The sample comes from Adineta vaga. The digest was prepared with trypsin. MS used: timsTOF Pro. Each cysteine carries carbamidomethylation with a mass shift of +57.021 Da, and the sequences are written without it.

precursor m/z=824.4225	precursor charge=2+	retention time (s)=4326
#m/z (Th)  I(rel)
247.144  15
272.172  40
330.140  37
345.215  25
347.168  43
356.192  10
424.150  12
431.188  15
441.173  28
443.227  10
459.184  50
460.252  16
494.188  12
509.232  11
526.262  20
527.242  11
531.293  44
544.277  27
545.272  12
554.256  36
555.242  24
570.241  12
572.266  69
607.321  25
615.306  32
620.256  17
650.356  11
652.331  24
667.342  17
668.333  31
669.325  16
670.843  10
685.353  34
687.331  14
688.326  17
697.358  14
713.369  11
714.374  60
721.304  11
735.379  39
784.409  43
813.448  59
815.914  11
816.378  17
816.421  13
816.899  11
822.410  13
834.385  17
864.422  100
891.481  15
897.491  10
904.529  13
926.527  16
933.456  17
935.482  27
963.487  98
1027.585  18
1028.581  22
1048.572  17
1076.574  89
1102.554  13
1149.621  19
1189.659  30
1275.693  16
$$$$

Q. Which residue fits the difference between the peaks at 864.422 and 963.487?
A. The residue matching the gap of 99.065 is valine (V), residue mass 99.068.

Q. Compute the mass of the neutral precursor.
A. By the relation M = (m/z − 1.00728) × 2, M is 1646.830 Da.

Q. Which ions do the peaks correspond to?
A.
347.168  y3 +DGR
460.252  y4 +I
607.321  y5 +F
735.379  y6 +Q
864.422  y7 +E
963.487  y8 +V
1076.574  y9 +L
1189.659  y10 +I
459.184  b4
572.266  b5 +I
685.353  b6 +L
330.140  y3-NH3
443.227  y4-NH3
650.356  y11-H2O^2
441.173  b4-H2O
554.256  b5-H2O
555.242  b5-NH3
667.342  b6-H2O
431.188  a4
544.277  a5
815.914  precursor-NH3^2
356.192  internal NQI
816.421  precursor-NH3^2+i

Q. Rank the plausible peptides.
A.
1) ESNQILVEQFIDGR	99%

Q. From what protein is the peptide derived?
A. D-alanyl-D-alanine ligase-like protein (B3G438), residues 205 to 218; the same sequence is also encoded elsewhere (other genes: 1).

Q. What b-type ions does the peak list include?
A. b4, b5 and b6.